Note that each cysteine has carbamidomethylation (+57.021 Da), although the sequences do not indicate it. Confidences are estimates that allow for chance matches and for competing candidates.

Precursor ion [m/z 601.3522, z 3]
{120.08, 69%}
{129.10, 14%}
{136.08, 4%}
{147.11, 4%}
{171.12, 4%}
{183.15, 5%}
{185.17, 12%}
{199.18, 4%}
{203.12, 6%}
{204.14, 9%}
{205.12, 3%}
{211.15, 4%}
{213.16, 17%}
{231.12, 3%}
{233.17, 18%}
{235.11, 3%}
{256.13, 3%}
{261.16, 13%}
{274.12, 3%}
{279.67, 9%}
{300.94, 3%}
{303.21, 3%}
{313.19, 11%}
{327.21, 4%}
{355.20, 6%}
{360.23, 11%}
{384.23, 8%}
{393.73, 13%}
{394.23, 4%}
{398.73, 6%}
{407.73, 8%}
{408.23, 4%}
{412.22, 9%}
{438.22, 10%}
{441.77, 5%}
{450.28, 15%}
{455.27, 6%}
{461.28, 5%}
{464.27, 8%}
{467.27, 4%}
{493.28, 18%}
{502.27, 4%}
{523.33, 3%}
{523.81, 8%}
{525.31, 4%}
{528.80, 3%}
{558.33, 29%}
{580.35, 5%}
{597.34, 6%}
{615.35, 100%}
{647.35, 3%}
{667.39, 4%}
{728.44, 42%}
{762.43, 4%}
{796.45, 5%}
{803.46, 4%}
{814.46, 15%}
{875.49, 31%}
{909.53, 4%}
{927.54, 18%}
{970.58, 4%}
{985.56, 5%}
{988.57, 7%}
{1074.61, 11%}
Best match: PSKPLGSFLFLGPTGVGK
Confidence: very high
Elemental formula: C86H136N20O22 | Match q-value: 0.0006 | Precursor neutral mass: 1801.035 Da | Cleavage: one end was not made by the enzyme | Residues the ladder does not order: P1-K3, P4-L5
Peak identities:
147.11,y1
204.14,y2
303.21,y3
360.23,y4
461.28,y5
558.33,y6
279.67,y6++
615.35,y7
728.44,y8
313.19,b3
523.33,b5
580.35,b6
667.39,b7
814.46,b8
407.73,b8++
927.54,b9
464.27,b9++
1074.61,b10
129.10,y1-H2O
597.34,y7-H2O
970.58,y10-H2O
796.45,b8-H2O
398.73,b8-H2O++
909.53,b9-H2O
455.27,b9-H2O++
528.80,b10-H2O++
171.12,int LG
183.15,int PL-CO
211.15,int PL
233.17,int FL-CO
235.11,int SF
256.13,int GPT
261.16,int FL
355.20,int PLGS
412.22,int PTGVG
502.27,int PLGSF
120.08,immonium F

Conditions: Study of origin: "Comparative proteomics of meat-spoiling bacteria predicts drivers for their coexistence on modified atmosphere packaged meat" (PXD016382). Conditions of this sample: material: bacterial cells; medium: meat simulation medium; time: exponential growth phase. Peptides were produced with trypsin as the protease. Fragmentation by HCD; spectra measured on Q Exactive HF-X.